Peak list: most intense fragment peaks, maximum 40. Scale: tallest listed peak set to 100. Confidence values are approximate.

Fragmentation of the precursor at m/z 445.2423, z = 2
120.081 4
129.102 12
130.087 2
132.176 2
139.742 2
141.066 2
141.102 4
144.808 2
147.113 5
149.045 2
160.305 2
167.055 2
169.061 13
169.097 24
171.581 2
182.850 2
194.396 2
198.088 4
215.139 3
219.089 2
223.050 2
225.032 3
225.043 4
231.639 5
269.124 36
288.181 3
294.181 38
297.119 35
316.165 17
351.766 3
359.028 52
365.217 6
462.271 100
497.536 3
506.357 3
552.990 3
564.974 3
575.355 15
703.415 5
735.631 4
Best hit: EGGALPAFK (almost certain)
Modified residues: none | Monoisotopic mass: 888.4705 Da | Mass error: -0.5 ppm | Species: Candidatus Thiodictyon
What each peak is: 147.113 [y1] | 294.181 [y2] | 365.217 [y3] | 462.271 [y4] | 231.639 [y4++] | 575.355 [y5] | 288.181 [y5++] | 703.415 [y7] | 129.102 [y1-H2O] | 130.087 [y1-NH3] | 169.061 [b2-H2O] | 297.119 [b4-H2O] | 141.102 [internal-PA-CO] | 169.097 [internal-PA] | 316.165 [internal-PAF] | 120.081 [imm(F)]

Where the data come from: Biological source: Candidatus Thiodictyon syntrophicum str. Cad16. Proteins were subjected to digestion with trypsin. MS2 spectra: HCD, acquired on Q Exactive.